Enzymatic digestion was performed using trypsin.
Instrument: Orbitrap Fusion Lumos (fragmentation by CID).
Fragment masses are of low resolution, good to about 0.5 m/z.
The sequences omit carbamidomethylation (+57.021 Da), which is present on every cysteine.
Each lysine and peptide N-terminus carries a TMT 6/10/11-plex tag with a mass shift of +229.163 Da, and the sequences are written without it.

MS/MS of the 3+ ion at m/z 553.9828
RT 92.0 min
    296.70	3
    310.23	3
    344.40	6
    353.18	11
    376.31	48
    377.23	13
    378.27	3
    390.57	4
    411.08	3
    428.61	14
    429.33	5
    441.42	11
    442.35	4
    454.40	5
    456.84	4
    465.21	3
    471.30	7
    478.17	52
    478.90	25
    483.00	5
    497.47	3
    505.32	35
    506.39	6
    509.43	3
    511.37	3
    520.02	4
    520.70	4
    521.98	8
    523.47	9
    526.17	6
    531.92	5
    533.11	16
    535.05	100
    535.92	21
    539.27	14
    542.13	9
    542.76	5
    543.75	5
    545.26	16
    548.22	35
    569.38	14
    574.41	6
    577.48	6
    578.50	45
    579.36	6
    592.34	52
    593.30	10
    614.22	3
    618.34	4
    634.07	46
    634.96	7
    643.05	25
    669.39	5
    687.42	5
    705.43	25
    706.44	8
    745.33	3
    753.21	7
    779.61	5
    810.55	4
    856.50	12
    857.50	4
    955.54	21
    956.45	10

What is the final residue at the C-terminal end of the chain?
Lysine (K)

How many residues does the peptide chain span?
The peptide has 10 residues.

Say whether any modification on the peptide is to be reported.
None to report.

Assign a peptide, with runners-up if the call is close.
SYVNYVLSEK, 99%

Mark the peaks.
- 296.70: y3^2+
- 353.18: y4^2+
- 376.31: y1
- 377.23: y1 isotope
- 428.61: b5^2+
- 478.17: b6^2+
- 505.32: y2
- 506.39: y2 isotope
- 535.05: b7^2+
- 548.22: prec-18^3+
- 569.38: b8-18^2+
- 574.41: y3-18
- 578.50: b8^2+
- 592.34: y3
- 593.30: y3 isotope
- 634.07: b9-18^2+
- 643.05: b9^2+
- 687.42: y4-18
- 705.43: y4
- 706.44: y4 isotope
- 856.50: b5
- 857.50: b5 isotope
- 955.54: b6
- 956.45: b6 isotope

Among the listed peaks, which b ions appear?
b5, b6, b7, b8 and b9.

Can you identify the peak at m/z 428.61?
Peak m/z 428.61 -> b5^2+: the first 5 residues (SYVNY), charge 2+.

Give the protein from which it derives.
Telomeric repeat-binding factor 1 (TERF1, P54274), residues 242 to 251.